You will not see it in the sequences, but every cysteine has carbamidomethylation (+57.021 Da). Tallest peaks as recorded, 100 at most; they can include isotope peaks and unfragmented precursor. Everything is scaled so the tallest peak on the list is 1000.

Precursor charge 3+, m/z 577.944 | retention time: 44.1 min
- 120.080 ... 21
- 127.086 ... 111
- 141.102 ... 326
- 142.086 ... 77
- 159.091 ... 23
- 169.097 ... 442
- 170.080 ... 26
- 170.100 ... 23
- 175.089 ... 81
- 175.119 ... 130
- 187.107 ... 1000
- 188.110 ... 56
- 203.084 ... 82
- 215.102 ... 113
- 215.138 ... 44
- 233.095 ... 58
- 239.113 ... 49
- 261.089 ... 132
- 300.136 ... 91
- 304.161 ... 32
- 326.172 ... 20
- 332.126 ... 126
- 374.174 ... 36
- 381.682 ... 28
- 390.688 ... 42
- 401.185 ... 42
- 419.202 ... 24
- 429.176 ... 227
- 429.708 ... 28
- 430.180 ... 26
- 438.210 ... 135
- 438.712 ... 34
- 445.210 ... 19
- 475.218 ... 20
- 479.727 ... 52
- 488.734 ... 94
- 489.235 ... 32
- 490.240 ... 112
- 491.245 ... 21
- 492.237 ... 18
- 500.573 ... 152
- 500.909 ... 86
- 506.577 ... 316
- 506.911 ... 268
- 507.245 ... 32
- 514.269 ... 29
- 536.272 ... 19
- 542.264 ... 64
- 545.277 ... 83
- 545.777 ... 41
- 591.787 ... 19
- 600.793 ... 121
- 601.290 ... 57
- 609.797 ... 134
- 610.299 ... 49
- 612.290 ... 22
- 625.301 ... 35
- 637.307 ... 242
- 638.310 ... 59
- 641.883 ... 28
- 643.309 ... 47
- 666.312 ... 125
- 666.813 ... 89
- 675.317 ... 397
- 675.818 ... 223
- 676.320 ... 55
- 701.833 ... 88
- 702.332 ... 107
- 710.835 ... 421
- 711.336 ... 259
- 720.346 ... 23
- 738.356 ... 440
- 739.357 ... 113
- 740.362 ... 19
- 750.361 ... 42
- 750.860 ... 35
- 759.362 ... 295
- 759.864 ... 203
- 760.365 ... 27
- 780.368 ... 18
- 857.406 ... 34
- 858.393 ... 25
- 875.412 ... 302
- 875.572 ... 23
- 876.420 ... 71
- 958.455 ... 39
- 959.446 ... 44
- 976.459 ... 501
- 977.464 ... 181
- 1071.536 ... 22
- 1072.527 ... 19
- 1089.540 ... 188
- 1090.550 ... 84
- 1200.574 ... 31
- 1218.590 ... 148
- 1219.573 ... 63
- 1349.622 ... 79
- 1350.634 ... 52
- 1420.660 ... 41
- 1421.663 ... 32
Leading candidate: DVPAMEITHTFWER
Reliability: 0.99
Intensity explained: 91%
Precursor neutral mass: 1730.810 Da
Order not fixed by the main ion series: D1-V2
Identified fragments:
120.080 Imm-F
141.102 int(PA-CO)
159.091 Imm-W
169.097 int(PA)
170.100 int(PA) iso1
175.089 int(AM-CO)
175.119 y1
187.107 a2
188.110 a2 iso1
203.084 int(AM)
215.102 b2
215.138 int(IT)
233.095 int(ME-CO)
239.113 int(TH)
261.089 int(ME)
300.136 int(PAM)
304.161 y2
332.126 int(AME)
374.174 int(MEI)
429.176 int(PAME)
430.180 int(PAME) iso1
438.210 y6²⁺
438.712 y6²⁺ iso1
445.210 int(AMEI)
475.218 int(MEIT)
479.727 y7-H2O²⁺
488.734 y7²⁺
489.235 y7²⁺ iso1
490.240 y3
491.245 y3 iso1
506.577 y12³⁺
506.911 y12³⁺ iso1
507.245 y12³⁺ iso2
536.272 y8-H2O²⁺
542.264 int(PAMEI)
545.277 y8²⁺
545.777 y8²⁺ iso1
600.793 y9-H2O²⁺
601.290 y9-H2O²⁺ iso1
609.797 y9²⁺
610.299 y9²⁺ iso1
637.307 y4
638.310 y4 iso1
643.309 int(PAMEIT)
666.312 y10-H2O²⁺
666.813 y10-H2O²⁺ iso1
675.317 y10²⁺
675.818 y10²⁺ iso1
676.320 y10²⁺ iso2
701.833 y11-H2O²⁺
702.332 y11-H2O²⁺ iso1
710.835 y11²⁺
711.336 y11²⁺ iso1
720.346 y5-H2O
738.356 y5
739.357 y5 iso1
740.362 y5 iso2
750.361 y12-H2O²⁺
750.860 y12-H2O²⁺ iso1
759.362 y12²⁺
759.864 y12²⁺ iso1
760.365 y12²⁺ iso2
857.406 b8
858.393 y6-NH3
875.412 y6
876.420 y6 iso1
958.455 y7-H2O
976.459 y7
977.464 y7 iso1
1071.536 y8-H2O
1089.540 y8
1090.550 y8 iso1
1200.574 y9-H2O
1218.590 y9
1349.622 y10
1350.634 y10 iso1
1420.660 y11
1421.663 y11 iso1

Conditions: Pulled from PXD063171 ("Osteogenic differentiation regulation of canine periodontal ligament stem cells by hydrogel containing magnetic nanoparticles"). This sample is of Canis lupus lupus origin. Digestion was done with trypsin. Spectrometer: Q Exactive.